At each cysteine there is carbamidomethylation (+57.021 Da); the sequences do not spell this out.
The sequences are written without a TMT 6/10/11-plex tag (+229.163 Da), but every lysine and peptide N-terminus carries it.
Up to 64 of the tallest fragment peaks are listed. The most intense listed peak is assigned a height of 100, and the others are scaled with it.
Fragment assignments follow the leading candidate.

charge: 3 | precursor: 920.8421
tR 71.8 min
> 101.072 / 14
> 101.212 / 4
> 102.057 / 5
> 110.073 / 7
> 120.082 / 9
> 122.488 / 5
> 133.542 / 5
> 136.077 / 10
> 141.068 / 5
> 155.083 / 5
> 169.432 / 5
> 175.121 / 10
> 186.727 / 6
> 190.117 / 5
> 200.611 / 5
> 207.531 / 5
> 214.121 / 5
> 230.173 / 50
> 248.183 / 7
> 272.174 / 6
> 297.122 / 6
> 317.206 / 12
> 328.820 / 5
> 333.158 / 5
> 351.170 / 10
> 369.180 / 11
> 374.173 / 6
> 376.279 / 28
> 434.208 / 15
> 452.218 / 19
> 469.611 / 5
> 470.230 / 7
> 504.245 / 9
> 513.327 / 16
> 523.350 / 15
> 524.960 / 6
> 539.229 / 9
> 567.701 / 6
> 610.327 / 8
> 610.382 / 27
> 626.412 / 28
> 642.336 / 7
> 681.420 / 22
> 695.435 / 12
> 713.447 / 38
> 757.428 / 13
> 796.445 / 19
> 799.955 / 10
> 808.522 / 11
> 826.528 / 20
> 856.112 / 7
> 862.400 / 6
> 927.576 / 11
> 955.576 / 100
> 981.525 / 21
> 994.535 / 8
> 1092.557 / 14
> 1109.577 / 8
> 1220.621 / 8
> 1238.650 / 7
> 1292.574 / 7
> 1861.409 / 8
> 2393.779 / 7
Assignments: 376.279 is y1; 523.350 is y2; 610.382 is y3; 681.420 is y4; 796.445 is y5; 981.525 is y7; 317.206 is b1; 513.327 is b3; 626.412 is b4; 713.447 is b5; 826.528 is b6; 955.576 is b7; 1092.557 is y8-NH3; 1220.621 is y9-NH3; 610.327 is y9-H2O^2; 695.435 is b5-H2O; 808.522 is b6-H2O; 927.576 is a7; 369.180 is int PPSS; 470.230 is int PPSST; 101.072 is Imm-Q; 102.057 is Imm-E; 120.082 is Imm-F; 230.173 is intact tag
Possible identities:
#1 SPVISIEPPSSTVQQGQDASFK (confident)
Mods: only the fixed ones
Chemical formula: C116[13C]8H200N28[15N]2O40
Intensity explained: 64%
Backbone bonds with an ion: 12 of 21
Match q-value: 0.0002
Protein match: Basement membrane-specific heparan sulfate proteoglycan core protein (Hspg2, Q05793)
Residues: 2343-2364
Measured neutral mass: 2759.504 Da

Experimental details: Topical application of a cactus (Notocactus ottonis) cell extract, minoxidil (positive control) or vehicle was tested for hair growth in mice. Back skin was sampled at 1, 2 and 3 weeks for TMT-based proteomics. Proteins were proteolysed with trypsin. The instrument in this experiment was Q Exactive; ions were fragmented by HCD.